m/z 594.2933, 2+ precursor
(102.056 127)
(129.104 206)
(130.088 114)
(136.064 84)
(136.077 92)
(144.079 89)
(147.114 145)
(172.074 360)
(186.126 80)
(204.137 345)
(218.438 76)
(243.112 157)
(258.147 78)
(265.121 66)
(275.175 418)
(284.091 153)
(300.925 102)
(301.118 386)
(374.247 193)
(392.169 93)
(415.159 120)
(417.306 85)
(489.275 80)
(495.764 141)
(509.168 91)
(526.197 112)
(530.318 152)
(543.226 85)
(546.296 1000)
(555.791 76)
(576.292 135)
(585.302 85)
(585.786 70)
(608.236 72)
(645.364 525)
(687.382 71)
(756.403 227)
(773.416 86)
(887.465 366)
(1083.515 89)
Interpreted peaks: none
Peptide call: unassigned
Observed mass: 1186.572 Da

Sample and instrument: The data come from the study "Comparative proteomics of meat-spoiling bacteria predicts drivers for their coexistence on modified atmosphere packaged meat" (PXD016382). Sample conditions: material: bacterial cells; medium: meat simulation medium; time: exponential growth phase. Peptides were produced with trypsin as the protease. MS instrument: Q Exactive HF-X | fragmentation: HCD.